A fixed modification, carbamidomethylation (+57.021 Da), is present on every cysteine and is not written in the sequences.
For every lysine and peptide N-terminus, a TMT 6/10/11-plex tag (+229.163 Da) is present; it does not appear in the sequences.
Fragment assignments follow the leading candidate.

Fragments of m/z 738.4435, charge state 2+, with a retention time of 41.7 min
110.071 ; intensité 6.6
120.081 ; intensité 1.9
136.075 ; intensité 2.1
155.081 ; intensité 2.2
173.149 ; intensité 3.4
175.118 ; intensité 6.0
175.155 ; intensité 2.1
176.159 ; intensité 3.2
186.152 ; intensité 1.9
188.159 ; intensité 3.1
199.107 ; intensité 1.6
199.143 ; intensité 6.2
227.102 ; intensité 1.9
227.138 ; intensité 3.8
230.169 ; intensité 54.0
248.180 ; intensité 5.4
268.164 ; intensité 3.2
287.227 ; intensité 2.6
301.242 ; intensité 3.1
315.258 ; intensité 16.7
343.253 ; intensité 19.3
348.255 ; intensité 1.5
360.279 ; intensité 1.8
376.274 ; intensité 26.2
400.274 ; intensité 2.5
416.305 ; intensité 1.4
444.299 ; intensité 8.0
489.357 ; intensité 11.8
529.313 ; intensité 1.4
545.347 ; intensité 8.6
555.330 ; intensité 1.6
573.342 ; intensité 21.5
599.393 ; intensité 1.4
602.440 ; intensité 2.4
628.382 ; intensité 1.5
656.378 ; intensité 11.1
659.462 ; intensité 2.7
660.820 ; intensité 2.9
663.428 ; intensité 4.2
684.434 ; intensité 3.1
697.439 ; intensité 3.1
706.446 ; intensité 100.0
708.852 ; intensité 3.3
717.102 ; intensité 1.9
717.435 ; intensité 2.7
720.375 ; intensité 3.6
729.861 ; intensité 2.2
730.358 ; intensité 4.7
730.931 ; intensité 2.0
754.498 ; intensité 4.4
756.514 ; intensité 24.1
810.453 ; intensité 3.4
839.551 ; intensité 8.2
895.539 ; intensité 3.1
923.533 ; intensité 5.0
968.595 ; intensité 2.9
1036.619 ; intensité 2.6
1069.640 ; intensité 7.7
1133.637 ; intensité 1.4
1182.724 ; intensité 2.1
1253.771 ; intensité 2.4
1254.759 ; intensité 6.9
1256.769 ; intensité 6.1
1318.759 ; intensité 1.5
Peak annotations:
ion	m/z
y(1) +K	376.27
y(2) +I	489.36
y(3) +I	602.44
y(4) +G	659.46
y(5) +P	756.51
y(8) +TEM(+15.99)	1133.64
b(1) +I	343.25
b(2) +T	444.30
b(3) +E	573.34
b(4) +M(+15.99)	720.38
y(6)-CH4SO	839.55
y(7)-CH4SO	968.60
y(8)-CH4SO	1069.64
b(3)-H2O	555.33
b(4)-CH4SO	656.38
b(6)-CH4SO	810.45
b(7)-CH4SO	923.53
b(8)-CH4SO	1036.62
a(1)	315.26
a(2)	416.31
a(3)	545.35
precursor-CH4SO^2	706.45
int(PGI)	268.16
cleaved tag	230.17
Best match: ITEM(+15.99)PGIIK
Match confidence: confident, 99%
Modifications: oxidation on M4; Neutral mass: 1474.872 Da; Residues whose order the peaks leave open: none

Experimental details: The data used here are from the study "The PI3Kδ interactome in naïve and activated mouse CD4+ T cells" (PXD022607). The sample comes from Mus musculus. Recorded for this sample: material: CD4+ T cell blasts; extract: streptavidin affinity purification; mixed: p110δ-AviTag vs control pull-down, unstimulated vs TCR-stimulated. Digest: trypsin. These are HCD spectra acquired on Q Exactive Plus.